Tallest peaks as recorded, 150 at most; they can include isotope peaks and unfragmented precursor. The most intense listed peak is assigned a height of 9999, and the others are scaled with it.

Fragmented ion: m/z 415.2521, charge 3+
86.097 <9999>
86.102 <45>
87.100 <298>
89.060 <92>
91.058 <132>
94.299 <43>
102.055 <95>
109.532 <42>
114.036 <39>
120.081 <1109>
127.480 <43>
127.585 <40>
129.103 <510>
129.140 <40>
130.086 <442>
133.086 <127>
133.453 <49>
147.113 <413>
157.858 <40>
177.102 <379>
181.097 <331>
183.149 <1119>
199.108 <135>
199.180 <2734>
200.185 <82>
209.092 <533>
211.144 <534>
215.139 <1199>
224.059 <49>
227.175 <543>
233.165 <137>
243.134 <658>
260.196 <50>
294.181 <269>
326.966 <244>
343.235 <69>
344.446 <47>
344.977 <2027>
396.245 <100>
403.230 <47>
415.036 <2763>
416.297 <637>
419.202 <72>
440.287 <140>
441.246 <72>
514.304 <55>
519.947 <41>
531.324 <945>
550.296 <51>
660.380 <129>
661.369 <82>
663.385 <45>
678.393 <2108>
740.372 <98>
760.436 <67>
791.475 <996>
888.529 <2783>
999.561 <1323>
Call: IIEPLFDRLK
Reliability: confident, 99%
Calculated monoisotopic mass: 1242.7336 Da | Error: +0.7 ppm | Matched intensity: 76% | Backbone bonds with an ion: 7 of 9 | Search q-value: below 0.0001 | From protein: Putative Mg-chelatase subunit (NVIE_008220, A0A060HIB4)
Fragment annotation:
147.11	y(1)
260.20	y(2)
531.32	y(4)
678.39	y(5)
791.48	y(6)
396.25	y(6)++
888.53	y(7)
227.18	b(2)
129.10	y(1)-H2O
130.09	y(1)-NH3
660.38	y(5)-H2O
661.37	y(5)-NH3
999.56	y(8)-H2O
199.18	a(2)
183.15	int PL-CO
211.14	int PL
215.14	int IE-CO
243.13	int IE
419.20	int FDR
86.10	immonium L/I
102.06	immonium E
120.08	immonium F
87.10	immonium L/I M+1
200.19	a(2) M+1

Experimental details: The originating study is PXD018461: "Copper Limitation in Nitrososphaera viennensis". In terms of species, the sample is from Nitrososphaera viennensis EN76. Digestion enzyme: trypsin. Acquisition instrument: Q Exactive Plus. Charge deconvolution was applied to those fragments whose charge was readable.